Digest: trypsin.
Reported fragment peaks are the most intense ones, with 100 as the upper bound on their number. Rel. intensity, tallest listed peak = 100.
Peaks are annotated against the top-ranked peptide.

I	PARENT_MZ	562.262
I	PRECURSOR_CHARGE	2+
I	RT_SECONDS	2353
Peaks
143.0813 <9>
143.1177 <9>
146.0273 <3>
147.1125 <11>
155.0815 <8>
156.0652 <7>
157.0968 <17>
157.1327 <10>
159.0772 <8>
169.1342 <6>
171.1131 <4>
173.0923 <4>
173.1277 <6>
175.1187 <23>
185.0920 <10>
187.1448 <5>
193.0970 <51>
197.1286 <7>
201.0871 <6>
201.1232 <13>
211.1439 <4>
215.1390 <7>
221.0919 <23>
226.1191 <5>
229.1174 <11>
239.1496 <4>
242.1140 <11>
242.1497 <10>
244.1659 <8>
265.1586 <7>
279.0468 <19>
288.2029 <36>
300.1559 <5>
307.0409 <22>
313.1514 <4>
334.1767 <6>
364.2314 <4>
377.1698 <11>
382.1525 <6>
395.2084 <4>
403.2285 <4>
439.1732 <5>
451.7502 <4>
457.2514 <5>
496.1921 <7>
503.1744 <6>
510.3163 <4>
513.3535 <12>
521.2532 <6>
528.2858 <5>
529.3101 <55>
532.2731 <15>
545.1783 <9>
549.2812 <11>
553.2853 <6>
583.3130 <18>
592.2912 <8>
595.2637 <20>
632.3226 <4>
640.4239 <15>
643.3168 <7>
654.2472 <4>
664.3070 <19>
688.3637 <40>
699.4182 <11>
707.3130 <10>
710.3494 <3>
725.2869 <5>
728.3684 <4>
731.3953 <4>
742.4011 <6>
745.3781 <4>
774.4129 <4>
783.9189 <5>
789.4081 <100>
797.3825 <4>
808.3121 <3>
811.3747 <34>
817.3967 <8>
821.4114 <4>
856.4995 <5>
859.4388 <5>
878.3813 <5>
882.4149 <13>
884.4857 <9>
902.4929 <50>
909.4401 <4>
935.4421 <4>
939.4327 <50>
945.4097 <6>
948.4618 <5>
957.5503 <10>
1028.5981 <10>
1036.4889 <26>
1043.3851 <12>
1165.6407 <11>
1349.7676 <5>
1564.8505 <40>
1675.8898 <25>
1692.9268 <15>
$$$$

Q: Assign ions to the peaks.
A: y1+ +R = 175.12, y5+ = 549.28, y6+ +D = 664.31, y7+ +F = 811.37, y8+ +A = 882.41, y9+ +G = 939.43, y10+ +P = 1036.49, b2+ +SP = 185.09, b3+ +G = 242.11, b4+ +A = 313.15, a2+ = 157.10

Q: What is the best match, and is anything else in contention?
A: SPGAFDMSGVR [confident, 99%]
Further peaks fit a co-eluting peptide: AAVEALQSQALHATSQQPLRK (4+), giving b2+ = 143.08, y1+ = 147.11, b3+ = 242.15, y4+ = 513.35, y7+ = 856.50, y8+ = 957.55, y10+ = 1165.64, y12+ = 1349.77, y14+ = 1564.85